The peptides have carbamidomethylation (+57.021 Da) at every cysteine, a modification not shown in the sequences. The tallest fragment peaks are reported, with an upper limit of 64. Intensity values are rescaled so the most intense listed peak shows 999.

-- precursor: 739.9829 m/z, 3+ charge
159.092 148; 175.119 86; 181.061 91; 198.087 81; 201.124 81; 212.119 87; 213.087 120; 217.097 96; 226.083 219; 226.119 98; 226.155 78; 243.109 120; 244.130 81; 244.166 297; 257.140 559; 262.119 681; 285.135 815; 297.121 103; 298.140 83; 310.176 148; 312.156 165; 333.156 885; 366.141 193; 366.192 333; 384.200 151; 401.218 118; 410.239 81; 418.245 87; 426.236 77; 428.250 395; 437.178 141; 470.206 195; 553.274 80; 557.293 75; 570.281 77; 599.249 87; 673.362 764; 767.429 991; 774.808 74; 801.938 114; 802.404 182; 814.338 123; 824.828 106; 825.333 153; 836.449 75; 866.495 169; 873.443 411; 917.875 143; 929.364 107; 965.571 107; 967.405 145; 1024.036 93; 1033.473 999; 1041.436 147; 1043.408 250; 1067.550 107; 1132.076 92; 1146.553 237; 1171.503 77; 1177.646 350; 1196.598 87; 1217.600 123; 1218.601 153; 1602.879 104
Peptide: HFVWTTCDKNDNTECYK - 0.99
Modifications: only the fixed ones | Molecular formula: C95H136N26O32S2 | Precursor mass error: +0.6 ppm | Intensity explained: 26% | Observed mass: 2216.927 Da
Ions assigned:
| m/z | ion |
|---|---|
| 159.09 | W immonium |
| 257.14 | a2 |
| 285.14 | b2 |
| 310.18 | y2 |
| 366.19 | b3-H2O |
| 384.20 | b3 |
| 470.21 | y3 |
| 570.28 | b4 |
| 599.25 | y4 |
| 814.34 | y6 |
| 824.83 | y13++ |
| 825.33 | y13++ M+1 |
| 917.88 | y14++ |
| 929.36 | y7 |
| 967.41 | y15++ |
| 1043.41 | y8 |
| 1171.50 | y9 |
Likely interfering peptide: FNAICAEPQTTAR [z=2] - y1 175.12, b2 262.12, b3 333.16, y6 673.36, y7 802.40, y8 873.44, y9 1033.47, y10 1146.55, y11 1217.60

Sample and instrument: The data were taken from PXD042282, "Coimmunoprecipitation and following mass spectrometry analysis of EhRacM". Organism of origin: Entamoeba histolytica HM-1:IMSS. Sample conditions: strain: HM-1:IMSS; material: trophozoites; genotype: HA-EhRacM overexpression; treatment: DSP crosslinking; medium: BIS medium; extract: anti-HA co-immunoprecipitation eluate. Peptides were generated by digestion with trypsin. Acquisition instrument: Orbitrap Fusion Lumos.